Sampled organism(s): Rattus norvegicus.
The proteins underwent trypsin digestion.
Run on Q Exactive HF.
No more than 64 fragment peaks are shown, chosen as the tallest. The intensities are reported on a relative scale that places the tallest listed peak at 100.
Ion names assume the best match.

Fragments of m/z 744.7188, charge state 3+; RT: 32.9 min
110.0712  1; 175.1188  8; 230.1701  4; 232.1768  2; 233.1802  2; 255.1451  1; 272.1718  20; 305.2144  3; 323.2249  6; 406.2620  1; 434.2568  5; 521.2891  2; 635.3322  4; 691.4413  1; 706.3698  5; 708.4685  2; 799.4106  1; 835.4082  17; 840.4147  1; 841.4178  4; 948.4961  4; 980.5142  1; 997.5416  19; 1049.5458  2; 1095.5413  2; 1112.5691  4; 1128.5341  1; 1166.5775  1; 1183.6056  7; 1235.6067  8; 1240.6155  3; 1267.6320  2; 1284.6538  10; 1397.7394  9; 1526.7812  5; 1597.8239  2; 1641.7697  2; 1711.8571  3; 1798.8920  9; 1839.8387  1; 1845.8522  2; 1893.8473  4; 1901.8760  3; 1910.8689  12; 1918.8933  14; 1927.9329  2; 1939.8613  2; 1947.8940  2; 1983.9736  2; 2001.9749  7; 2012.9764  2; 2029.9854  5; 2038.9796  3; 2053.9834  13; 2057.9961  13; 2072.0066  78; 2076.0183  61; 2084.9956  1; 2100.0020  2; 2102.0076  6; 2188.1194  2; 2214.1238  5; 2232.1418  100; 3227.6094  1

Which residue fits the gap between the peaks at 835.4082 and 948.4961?
Between the peaks lies a gap of 113.0879, matching leucine or isoleucine (L/I), for which the residue mass is 113.0841.

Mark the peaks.
- 175.12: y1
- 305.21: intact tag
- 406.26: a1
- 434.26: b1
- 521.29: b2
- 635.33: b3
- 691.44: y3-NH3
- 706.37: b4
- 708.47: y3
- 799.41: y11^2
- 835.41: b5
- 948.50: b6
- 980.51: y5-NH3
- 997.54: y5
- 1049.55: b7
- 1095.54: y6-NH3
- 1112.57: y6
- 1166.58: y7-NH3
- 1183.61: y7
- 1235.61: b9
- 1267.63: y8-NH3
- 1284.65: y8
- 1397.74: y9
- 1526.78: y10
- 1597.82: y11
- 1711.86: y12
- 1798.89: y13
- 2232.14: p

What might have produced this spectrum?
1) [TMTpro]-ESNAELTADC[Carbamidomethyl]ETK[TMTpro]R (firm, 99%)

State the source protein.
Kininogen-1 (Kng1, P08934), residues 331 to 344 (not unique: other genes encoding it, 3).

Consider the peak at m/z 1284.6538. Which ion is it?
m/z 1284.6538 is assigned as y8, that is, the last 8 residues (TADCETKR), charge 1+.